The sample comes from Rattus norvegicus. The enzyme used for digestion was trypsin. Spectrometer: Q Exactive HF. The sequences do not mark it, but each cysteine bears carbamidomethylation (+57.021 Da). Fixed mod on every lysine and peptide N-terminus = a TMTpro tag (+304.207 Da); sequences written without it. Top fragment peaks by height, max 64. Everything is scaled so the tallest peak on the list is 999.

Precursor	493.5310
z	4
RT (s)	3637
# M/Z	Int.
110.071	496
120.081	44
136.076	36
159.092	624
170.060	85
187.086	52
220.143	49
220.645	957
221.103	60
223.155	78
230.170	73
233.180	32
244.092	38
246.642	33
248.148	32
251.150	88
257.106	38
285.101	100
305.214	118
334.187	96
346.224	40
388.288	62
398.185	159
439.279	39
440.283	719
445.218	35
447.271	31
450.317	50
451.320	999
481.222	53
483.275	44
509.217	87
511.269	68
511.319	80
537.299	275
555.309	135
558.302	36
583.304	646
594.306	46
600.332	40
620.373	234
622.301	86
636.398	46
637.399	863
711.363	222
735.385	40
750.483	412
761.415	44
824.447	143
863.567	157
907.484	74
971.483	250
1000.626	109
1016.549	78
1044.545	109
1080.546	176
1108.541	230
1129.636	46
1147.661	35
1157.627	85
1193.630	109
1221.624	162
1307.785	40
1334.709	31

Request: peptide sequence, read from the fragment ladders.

In neutral form, the 4+ precursor at m/z 493.5310 has a mass of 1970.095 Da.

From a start of water plus a proton (19.018), the y ions read from the C-terminal end:
y1 451.320: +432.302 = K(+304.21)
y2 637.399: +186.079 = W
y3 750.483: +113.084 = L/I
y4 863.567: +113.084 = L/I
y5 1000.626: +137.059 = H
y6 1147.661: +147.035 = M(+15.99)
From the end of the y ladder to the whole peptide (MH+): 823.44 = an open gap

Stepping through the b ions from the N-terminus, beginning from a proton (1.007):
b2 583.304: +582.297 = a gap, perhaps D + Y, or F + M, or M + M(+15.99), after taking off the terminal +304.21
b3 711.363: +128.059 = Q
b4 824.447: +113.084 = L/I
b5 971.483: +147.036 = M(+15.99)
b6 1108.541: +137.058 = H
b7 1221.624: +113.083 = L/I
b8 1334.709: +113.085 = L/I
Delta (MH+ - H2O - last b): 618.38 = a gap, perhaps K(+304.21) + W

Putting the steps together: <582.297>QLM(+15.99)HLLWK. This is not a full sequence. L stands for leucine or isoleucine, which have the same mass.

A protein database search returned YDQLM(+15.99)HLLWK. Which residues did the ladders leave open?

(+304.21)-YD weighs 582.297, for the gap of 582.297.
Peptide mass: 1970.094 Da (calculated).

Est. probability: 99%
Assignments: 451.320 = y(1) | 637.399 = y(2) | 750.483 = y(3) | 863.567 = y(4) | 1000.626 = y(5) | 1147.661 = y(6) | 583.304 = b(2) | 711.363 = b(3) | 824.447 = b(4) | 971.483 = b(5) | 1108.541 = b(6) | 1221.624 = b(7) | 1334.709 = b(8) | 620.373 = y(2)-NH3 | 907.484 = b(5)-CH4SO | 1044.545 = b(6)-CH4SO | 1157.627 = b(7)-CH4SO | 440.283 = a(1) | 555.309 = a(2) | 1080.546 = a(6) | 1193.630 = a(7) | 223.155 = internal HL-CO | 244.092 = internal DQ | 251.150 = internal HL | 257.106 = internal M(+15.99)H-CO | 285.101 = internal M(+15.99)H | 398.185 = internal LM(+15.99)H | 511.269 = internal LM(+15.99)HL | 110.071 = H immonium | 136.076 = Y immonium | 159.092 = W immonium | 305.214 = whole tag